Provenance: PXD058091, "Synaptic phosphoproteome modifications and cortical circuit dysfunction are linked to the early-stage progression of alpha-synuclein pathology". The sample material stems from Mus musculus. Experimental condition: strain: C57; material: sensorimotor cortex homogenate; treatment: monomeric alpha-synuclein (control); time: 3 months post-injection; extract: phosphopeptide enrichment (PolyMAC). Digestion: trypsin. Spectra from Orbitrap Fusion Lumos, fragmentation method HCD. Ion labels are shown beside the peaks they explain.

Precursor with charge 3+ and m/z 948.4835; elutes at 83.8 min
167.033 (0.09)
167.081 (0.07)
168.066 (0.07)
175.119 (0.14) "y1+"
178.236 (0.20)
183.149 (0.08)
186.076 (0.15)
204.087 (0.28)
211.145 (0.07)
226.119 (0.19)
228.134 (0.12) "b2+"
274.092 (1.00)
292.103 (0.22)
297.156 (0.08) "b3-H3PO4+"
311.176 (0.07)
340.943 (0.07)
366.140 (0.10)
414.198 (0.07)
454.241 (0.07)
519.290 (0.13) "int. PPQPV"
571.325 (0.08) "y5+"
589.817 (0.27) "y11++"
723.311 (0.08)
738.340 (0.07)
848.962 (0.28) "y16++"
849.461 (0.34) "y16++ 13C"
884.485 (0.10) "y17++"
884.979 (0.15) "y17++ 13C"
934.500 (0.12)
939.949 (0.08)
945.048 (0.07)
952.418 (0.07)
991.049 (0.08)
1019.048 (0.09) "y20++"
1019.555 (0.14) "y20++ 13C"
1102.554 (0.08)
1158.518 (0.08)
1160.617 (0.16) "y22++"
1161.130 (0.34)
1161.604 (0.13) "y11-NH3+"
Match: LNS(+79.97)EPWGLVAPPQPVPPAEGRPGLER [highly likely, 90%]
Modifications: phosphorylation on S3
Elemental formula: C125H196N35O39P
Monoisotopic mass: 2842.4167 Da
Precursor error: +4.2 ppm
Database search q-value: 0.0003
Source protein: Ankyrin repeat domain 34A (Ankrd34a, B2RW11)
Protein's organism: Mus musculus